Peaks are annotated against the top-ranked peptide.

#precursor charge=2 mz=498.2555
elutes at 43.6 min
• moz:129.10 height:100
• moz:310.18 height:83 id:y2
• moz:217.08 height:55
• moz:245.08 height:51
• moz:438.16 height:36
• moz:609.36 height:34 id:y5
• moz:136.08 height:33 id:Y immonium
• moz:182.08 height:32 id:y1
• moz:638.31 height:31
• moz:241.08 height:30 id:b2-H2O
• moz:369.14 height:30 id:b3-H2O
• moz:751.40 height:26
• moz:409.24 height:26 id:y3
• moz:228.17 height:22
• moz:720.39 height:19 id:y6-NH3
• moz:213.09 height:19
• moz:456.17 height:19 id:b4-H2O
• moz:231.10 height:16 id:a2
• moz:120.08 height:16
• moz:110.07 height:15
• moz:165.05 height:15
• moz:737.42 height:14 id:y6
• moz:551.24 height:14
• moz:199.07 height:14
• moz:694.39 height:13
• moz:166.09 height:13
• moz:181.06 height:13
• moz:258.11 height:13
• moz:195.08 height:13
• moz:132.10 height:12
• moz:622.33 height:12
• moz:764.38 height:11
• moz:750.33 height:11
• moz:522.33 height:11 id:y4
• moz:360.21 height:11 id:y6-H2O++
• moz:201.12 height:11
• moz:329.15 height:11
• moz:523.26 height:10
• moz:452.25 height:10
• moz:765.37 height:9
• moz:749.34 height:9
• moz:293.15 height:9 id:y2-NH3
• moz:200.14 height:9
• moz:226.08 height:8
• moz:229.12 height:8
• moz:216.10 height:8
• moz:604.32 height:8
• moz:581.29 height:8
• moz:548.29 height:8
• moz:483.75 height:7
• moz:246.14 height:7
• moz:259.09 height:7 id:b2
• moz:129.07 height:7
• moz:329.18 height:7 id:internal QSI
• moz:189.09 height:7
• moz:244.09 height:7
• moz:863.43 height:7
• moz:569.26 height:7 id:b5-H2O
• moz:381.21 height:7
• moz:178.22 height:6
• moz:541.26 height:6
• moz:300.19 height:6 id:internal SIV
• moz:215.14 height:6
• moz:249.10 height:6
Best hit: EEQSIVKY (confidence 0.99)
Modified residues: none
Precursor error: -0.7 ppm
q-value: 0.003
From protein: CTP synthase 2 (CTPS2, Q9NRF8)
Protein positions: 258-265
Protein's organism: Homo sapiens
Precursor neutral mass: 994.496 Da
Residues whose order the peaks leave open: none

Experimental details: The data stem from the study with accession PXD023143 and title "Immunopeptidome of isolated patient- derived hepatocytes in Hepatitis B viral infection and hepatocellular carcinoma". The origin of the sample is Homo sapiens. Conditions of this sample: extract: HLA-I bound peptides (immunoprecipitation). The peptides were analyzed without enzymatic digestion. Tandem mass spectra were obtained on Orbitrap Fusion Lumos by means of HCD fragmentation.